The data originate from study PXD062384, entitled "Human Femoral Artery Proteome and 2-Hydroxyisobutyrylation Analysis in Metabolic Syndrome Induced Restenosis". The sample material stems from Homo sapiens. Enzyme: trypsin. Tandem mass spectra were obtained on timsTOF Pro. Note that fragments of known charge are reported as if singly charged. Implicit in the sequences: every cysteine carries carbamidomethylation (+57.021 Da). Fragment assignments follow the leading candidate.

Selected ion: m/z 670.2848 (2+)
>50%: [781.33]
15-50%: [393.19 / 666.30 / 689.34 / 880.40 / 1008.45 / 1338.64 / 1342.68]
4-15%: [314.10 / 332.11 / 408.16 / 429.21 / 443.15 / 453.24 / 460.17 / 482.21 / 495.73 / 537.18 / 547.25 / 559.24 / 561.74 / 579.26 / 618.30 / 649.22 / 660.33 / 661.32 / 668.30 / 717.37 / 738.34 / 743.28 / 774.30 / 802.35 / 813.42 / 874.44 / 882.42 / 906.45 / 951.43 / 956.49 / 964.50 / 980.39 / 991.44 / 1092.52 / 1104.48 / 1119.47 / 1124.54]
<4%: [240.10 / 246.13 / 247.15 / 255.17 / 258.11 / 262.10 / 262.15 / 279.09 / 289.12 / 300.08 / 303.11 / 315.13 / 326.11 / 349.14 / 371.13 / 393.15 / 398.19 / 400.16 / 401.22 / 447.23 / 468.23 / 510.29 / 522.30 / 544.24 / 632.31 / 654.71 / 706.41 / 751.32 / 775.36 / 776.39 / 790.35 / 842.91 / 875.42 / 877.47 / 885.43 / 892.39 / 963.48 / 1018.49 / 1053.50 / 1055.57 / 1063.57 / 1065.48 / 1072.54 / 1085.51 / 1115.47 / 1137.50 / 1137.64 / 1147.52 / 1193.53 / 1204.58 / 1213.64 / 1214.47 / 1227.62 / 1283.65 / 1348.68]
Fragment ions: 262.15: y2 +SR, 393.19: y3 +M, 579.26: y4 +W, 666.30: y5 +S, 781.33: y6 +D, 880.40: y7 +V, 1008.45: y8 +Q, 1137.50: y9 +E, 332.11: b3 +DSE, 460.17: b4 +Q, 559.24: b5 +V, 991.44: y8-17, 495.73: y8-18(2+), 314.10: b3-18, 443.15: b4-17, 743.28: b7-18, 240.10: internal EQ-18, 258.11: internal EQ
Proposed sequence: DSEQVDSWMSR
Assignment confidence: 99%
Other candidates: none found
Formula: C54H82N16O22S | Matched intensity: 46% | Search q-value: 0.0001 | Source protein: Spectrin alpha chain, erythrocytic 1 (SPTA1, P02549) | Position in protein: 484-494 | Protein's organism: Homo sapiens | Precursor neutral mass: 1338.555 Da | Residues whose order the peaks leave open: D1-S2, S10-R11